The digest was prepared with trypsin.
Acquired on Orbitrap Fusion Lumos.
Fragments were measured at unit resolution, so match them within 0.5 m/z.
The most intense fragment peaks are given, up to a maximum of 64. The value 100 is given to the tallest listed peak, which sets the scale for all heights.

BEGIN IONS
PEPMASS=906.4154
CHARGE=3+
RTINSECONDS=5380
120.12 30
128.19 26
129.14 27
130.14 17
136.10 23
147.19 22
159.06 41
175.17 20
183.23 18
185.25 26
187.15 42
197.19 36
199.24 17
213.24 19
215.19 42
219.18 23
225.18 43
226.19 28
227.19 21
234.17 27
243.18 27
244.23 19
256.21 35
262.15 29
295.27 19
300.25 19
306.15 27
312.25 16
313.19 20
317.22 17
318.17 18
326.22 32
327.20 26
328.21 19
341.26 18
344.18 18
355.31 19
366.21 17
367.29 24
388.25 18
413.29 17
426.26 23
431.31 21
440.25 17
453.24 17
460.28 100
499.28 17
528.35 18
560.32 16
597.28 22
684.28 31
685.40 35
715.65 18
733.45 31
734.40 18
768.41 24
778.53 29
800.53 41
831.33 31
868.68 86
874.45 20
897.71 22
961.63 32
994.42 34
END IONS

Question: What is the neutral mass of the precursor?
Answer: Computed: 2716.224 Da. Method: (m/z − 1.00728) × 3.

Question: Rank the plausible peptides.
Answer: LTESFAM(ox)WPGASVSGWYFSHPESK
Conf.: 0.99
Next best: -

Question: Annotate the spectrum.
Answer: 120.12 immonium F, 136.10 immonium Y, 147.19 y1, 159.06 immonium W, 187.15 a2, 215.19 b2, 234.17 y2, 344.18 b3, 431.31 b4, 460.28 y4, 597.28 y5, 684.28 y6, 831.33 y7, 868.68 y16++ or y23+++, 961.63 y17++, 994.42 y8

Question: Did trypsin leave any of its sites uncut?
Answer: No site was missed.

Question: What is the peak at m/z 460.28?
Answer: mz=460.28; ion=y4; description=the last 4 residues (PESK), charge 1+

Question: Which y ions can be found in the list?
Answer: y1, y2, y4, y5, y6, y7, y8 and y17.

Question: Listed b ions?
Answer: b2, b3 and b4.